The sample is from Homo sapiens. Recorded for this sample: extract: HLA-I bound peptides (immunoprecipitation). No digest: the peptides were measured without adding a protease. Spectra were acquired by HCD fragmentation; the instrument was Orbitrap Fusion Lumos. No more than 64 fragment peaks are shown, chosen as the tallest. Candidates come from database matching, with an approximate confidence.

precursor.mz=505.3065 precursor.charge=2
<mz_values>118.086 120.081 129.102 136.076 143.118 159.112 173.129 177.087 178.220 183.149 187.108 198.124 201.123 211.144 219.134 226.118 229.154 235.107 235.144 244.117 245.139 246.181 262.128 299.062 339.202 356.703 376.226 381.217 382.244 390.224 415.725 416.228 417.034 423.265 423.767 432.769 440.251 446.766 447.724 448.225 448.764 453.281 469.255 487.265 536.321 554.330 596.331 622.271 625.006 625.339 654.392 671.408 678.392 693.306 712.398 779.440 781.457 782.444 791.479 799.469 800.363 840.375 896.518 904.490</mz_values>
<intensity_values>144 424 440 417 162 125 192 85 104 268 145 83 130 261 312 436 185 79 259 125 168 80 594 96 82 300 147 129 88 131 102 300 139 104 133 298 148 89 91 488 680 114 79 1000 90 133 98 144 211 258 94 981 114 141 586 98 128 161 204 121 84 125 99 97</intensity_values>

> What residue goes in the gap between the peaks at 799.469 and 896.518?
Gap of 97.049 observed, consistent with residue mass 97.053 for proline (P).

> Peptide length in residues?
The peptide has 9 residues.

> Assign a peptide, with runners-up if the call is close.
LPQPKNLTV, 99%

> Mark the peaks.
118.09 → y1
183.15 → a2
201.12 → y2-H2O
211.14 → b2
219.13 → y2
339.20 → b3
440.25 → y8-NH3²⁺
446.77 → b8²⁺
448.76 → y8²⁺
453.28 → internal PKNL
554.33 → internal PKNLT
671.41 → y6
678.39 → b6
781.46 → y7-H2O
782.44 → y7-NH3
791.48 → b7
799.47 → y7
896.52 → y8

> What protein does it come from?
Proline-rich protein PRCC (PRCC, Q92733), residues 184 to 192.